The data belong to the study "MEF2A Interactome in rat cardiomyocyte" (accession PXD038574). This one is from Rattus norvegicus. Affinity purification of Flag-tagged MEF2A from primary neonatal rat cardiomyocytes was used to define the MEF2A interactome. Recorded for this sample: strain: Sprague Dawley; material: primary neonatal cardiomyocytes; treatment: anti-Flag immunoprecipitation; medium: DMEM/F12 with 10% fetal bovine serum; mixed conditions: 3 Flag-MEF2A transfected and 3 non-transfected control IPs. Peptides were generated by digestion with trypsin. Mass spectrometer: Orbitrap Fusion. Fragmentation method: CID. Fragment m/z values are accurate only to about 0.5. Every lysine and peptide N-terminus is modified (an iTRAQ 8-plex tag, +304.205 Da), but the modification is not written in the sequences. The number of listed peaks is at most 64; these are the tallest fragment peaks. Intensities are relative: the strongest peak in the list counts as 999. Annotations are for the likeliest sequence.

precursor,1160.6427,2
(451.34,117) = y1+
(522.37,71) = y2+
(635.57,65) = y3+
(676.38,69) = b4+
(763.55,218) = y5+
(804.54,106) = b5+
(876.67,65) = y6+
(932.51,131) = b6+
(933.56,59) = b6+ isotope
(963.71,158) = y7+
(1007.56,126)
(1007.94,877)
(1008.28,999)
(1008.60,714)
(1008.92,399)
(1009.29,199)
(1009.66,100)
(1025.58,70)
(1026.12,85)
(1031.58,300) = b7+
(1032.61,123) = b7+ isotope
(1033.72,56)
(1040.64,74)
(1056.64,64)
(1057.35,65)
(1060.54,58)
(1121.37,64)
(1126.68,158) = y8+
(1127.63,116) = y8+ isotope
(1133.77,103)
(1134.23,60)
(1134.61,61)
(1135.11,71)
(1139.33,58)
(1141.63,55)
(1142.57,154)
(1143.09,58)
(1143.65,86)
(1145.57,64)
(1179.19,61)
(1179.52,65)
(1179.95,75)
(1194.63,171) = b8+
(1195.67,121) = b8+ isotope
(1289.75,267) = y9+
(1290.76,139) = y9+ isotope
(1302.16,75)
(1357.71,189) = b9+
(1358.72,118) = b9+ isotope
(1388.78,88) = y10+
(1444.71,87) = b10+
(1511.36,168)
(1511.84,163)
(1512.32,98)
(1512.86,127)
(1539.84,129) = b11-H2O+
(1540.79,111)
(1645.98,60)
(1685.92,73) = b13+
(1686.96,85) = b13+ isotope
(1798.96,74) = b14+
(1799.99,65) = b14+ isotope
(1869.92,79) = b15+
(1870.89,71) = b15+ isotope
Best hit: GQSVQQVYYSIGALAK 0.99
Modified residues: only the fixed ones
Chemical formula: C91[13C]14H170N26[15N]2O30
Bond coverage: 11 of 15
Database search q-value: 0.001
Measured neutral mass: 2319.271 Da
Residues the ladder does not order: G1-V4, G12-A13